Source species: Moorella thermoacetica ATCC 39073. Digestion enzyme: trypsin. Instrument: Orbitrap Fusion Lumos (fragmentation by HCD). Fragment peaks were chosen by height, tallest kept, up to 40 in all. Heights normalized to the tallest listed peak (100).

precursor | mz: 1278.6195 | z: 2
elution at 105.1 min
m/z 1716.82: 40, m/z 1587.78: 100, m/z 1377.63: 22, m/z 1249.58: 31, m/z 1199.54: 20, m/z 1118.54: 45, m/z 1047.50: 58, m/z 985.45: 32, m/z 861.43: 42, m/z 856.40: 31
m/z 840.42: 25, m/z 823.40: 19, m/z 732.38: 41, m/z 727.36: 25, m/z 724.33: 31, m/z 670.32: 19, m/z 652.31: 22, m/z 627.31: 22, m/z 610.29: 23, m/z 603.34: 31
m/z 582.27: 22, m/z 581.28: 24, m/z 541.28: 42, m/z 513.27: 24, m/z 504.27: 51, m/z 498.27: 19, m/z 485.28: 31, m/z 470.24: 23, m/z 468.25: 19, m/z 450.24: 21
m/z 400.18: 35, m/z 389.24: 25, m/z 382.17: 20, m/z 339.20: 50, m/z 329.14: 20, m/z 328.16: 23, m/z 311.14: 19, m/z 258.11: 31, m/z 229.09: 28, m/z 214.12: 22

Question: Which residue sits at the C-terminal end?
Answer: Lysine [K].

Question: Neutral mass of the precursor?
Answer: Evaluating 2 × (m/z − 1.00728) gives 2555.224 Da.

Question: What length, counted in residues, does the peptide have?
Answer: Residues: 23.

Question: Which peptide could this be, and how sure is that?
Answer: AAAEGINNVEPIQMAWEEVDLEK
Match confidence: confident

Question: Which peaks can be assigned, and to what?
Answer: 389.24 [y3], 504.27 [y4], 603.34 [y5], 732.38 [y6], 861.43 [y7], 1047.50 [y8], 1118.54 [y9], 1249.58 [y10], 1377.63 [y11], 1587.78 [y13], 1716.82 [y14], 214.12 [b3], 400.18 [b5], 513.27 [b6], 627.31 [b7], 840.42 [b9], 382.17 [b5-H2O], 610.29 [b7-NH3], 724.33 [b8-NH3], 823.40 [b9-NH3], 229.09 [NN internal], 258.11 [AEG internal], 328.16 [NNV internal], 329.14 [AAEG internal], 339.20 [PIQ internal], 470.24 [PIQM internal], 541.28 [PIQMA internal], 727.36 [PIQMAW internal]

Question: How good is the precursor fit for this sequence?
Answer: Error +1.2 ppm vs. calculated m/z 1278.6180.

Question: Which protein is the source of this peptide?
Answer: Methyltransferase domain-containing protein (Moth_1645, Q2RHZ2), residues 118 to 140; it is shared, with other genes numbering 2.

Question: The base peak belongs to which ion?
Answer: The identity of the m/z 1587.78 peak is y13: the last 13 residues (PIQMAWEEVDLEK), charge 1+.